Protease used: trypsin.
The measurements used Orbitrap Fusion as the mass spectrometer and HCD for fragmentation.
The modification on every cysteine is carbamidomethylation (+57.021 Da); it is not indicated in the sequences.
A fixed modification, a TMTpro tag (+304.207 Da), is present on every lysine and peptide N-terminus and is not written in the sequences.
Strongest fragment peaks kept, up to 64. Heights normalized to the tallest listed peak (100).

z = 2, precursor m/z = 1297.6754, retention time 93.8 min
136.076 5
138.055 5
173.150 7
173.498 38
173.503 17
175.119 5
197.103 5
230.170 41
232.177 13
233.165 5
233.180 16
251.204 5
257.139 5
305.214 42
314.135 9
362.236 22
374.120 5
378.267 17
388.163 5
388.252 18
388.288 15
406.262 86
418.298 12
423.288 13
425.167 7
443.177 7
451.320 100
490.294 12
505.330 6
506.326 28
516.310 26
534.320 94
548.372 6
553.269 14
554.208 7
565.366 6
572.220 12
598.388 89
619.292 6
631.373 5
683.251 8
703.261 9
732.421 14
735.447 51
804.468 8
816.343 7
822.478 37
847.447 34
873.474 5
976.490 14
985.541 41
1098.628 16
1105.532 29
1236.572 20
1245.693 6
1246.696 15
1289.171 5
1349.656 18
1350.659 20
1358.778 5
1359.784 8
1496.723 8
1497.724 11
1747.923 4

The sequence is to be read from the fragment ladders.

Since the precursor at m/z 1297.6754 has charge 2+, its neutral mass is 2593.336 Da.

For the y series, read from the C-terminus and start from water plus a proton (19.018):
y1 451.320: +432.302 = K(+304.21)
y2 598.388: +147.068 = F
y3 735.447: +137.059 = H
y4 822.478: +87.031 = S
y5 985.541: +163.063 = Y
y6 1098.628: +113.087 = L/I
y7 1245.693: +147.065 = F
y8 1358.778: +113.085 = L/I
MH+ - last y ion: 1235.57 = unidentified residues

Reading the b ions from the N-terminus, with a proton (1.007) as the start:
b1 406.262: +405.255 = T with the terminal +304.21
b2 534.320: +128.058 = Q
b3 631.373: +97.053 = P
b4 732.421: +101.048 = T
b5 847.447: +115.026 = D
b6 976.490: +129.043 = E
b7 1105.532: +129.042 = E
b8 1236.572: +131.040 = M
b9 1349.656: +113.084 = L/I
b10 1496.723: +147.067 = F

The peptide that matches is TQPTDEEMLFIYSHFK, with a calculated mass of 2593.338 Da. Caveat: nothing in these steps tells L from I.

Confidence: confident, 99%
Fragment annotation: 451.320 [y1]; 598.388 [y2]; 735.447 [y3]; 822.478 [y4]; 985.541 [y5]; 1098.628 [y6]; 1245.693 [y7]; 1358.778 [y8]; 406.262 [b1]; 534.320 [b2]; 631.373 [b3]; 732.421 [b4]; 847.447 [b5]; 976.490 [b6]; 1105.532 [b7]; 1236.572 [b8]; 1349.656 [b9]; 1496.723 [b10]; 804.468 [y4-H2O]; 516.310 [b2-H2O]; 378.267 [a1]; 506.326 [a2]; 1289.171 [precursor-NH3^2]; 314.135 [int PTD]; 374.120 [int DEE]; 388.163 [int YSH]; 443.177 [int PTDE]; 572.220 [int PTDEE]; 703.261 [int PTDEEM]; 136.076 [imm(Y)]; 305.214 [cleaved tag]; 1350.659 [b9 13C]; 1497.724 [b10 13C]